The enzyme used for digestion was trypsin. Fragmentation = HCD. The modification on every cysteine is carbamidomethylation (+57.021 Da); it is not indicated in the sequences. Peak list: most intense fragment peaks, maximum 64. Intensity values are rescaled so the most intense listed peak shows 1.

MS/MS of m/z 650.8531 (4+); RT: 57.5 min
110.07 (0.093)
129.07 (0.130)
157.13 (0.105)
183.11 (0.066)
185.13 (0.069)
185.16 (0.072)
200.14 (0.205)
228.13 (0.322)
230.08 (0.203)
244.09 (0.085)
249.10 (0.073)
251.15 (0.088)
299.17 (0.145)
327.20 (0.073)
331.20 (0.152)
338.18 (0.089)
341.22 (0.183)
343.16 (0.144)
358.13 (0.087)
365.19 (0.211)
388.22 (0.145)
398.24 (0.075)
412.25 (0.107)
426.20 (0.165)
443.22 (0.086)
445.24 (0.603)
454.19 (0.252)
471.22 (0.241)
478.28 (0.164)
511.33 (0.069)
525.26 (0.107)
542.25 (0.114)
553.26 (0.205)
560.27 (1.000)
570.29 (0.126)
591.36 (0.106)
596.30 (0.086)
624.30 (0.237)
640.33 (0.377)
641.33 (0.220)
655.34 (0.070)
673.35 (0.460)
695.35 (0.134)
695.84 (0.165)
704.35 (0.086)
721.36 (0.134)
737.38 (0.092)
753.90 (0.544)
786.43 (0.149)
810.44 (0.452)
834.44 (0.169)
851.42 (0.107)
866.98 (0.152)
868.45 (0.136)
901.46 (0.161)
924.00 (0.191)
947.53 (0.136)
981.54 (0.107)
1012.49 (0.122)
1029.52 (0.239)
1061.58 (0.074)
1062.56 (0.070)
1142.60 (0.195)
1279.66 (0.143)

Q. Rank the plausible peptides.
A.
* GADNLVAINLIVQHIQDILN[Deamidated]GGPSK (prob. 99%)

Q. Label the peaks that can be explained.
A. immonium H at 110.07, b2 at 129.07, internal-AI-CO at 157.13, internal-AI at 185.13, internal-NL-CO at 200.14, internal-NL at 228.13, internal-DN at 230.08, b3 at 244.09, internal-HI at 251.15, internal-AIN at 299.17, internal-NLV at 327.20, y3 at 331.20, internal-INL at 341.22, internal-DNL at 343.16, b4 at 358.13, internal-VQH at 365.19, y4 at 388.22, internal-NLVA at 398.24, internal-AINL at 412.25, a5 at 443.22, y5 at 445.24, b5-NH3 at 454.19, b5 at 471.22, internal-IVQH at 478.28, y6-H2O at 542.25, b6-NH3 at 553.26, y6 at 560.27, b6 at 570.29, b7-NH3 at 624.30, y12++ at 640.33, b7 at 641.33, y7-H2O at 655.34, y7 at 673.35, b8-NH3 at 737.38, y14++ at 753.90, y8 at 786.43, y15++ at 810.44, b9-NH3 at 851.42, y16++ at 866.98, b9 at 868.45, y9 at 901.46, y17++ at 924.00, b10 at 981.54, y10-NH3 at 1012.49, y10 at 1029.52, y11 at 1142.60, y12 at 1279.66